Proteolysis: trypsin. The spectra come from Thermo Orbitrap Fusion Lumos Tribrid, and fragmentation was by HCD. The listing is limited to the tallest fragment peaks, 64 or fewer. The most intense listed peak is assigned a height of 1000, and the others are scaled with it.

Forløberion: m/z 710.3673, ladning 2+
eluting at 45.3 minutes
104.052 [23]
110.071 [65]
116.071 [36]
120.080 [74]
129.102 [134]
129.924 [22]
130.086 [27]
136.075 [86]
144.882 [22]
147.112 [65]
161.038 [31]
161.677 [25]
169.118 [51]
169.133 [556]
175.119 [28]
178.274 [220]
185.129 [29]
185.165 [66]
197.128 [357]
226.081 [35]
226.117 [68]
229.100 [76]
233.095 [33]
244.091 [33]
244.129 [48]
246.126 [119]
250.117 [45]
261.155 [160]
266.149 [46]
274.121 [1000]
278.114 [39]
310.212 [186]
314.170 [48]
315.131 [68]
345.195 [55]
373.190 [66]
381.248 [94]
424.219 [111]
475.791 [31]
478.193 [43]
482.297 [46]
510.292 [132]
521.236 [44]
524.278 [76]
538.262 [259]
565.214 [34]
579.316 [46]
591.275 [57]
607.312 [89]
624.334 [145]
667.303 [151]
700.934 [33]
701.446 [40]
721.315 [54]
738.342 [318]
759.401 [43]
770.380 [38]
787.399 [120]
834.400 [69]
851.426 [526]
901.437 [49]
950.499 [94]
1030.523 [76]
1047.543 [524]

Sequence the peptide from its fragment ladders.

The neutral mass is 1418.720 Da for the 2+ precursor at m/z 710.3673.

y series, read from the C-terminus, beginning at water plus a proton (19.018):
y1 147.112: +128.094 = K
y2 261.155: +114.043 = N
y3 424.219: +163.064 = Y
y4 538.262: +114.043 = N
y5 667.303: +129.041 = E
y6 738.342: +71.039 = A
y7 851.426: +113.084 = L/I
y8 950.499: +99.073 = V
y9 1047.543: +97.044 = P
Delta (MH+ - last y): 372.18 = residues left unassigned

The b-ion series, read from the N-terminus, with a start of 1.007 (one proton):
b 161.038: +160.031 = maybe C(+57.02)
b 274.121: +113.083 = L/I
b 373.190: +99.069 = V

That gives [gap 160.031]LVPVLAENYNK; these steps do not settle the rest. Leu and Ile weigh the same, so both are written L.

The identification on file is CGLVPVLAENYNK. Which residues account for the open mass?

CG accounts for the 160.031 gap (calc. 160.031).
Peptide mass: 1418.723 Da (calculated).

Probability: 0.99
Marked peaks:
y1-H2O: 129.102
y1-NH3: 130.086
immonium Y: 136.075
y1: 147.112
b2: 161.038
internal VP-CO: 169.133
internal LA: 185.129
internal VP: 197.128
internal EN-H2O: 226.081
internal EN: 244.091
y2-NH3: 244.129
a3: 246.126
internal NY-CO: 250.117
y2: 261.155
b3: 274.121
internal NY: 278.114
internal LVP: 310.212
internal LAE: 314.170
internal AEN: 315.131
a4: 345.195
b4: 373.190
internal PVLA: 381.248
y3: 424.219
internal AENY: 478.193
internal PVLAE: 510.292
y4-NH3: 521.236
y9++: 524.278
y4: 538.262
internal PVLAEN: 624.334
y5: 667.303
y6-NH3: 721.315
y6: 738.342
y7-NH3: 834.400
y7: 851.426
y8: 950.499
y9-NH3: 1030.523
y9: 1047.543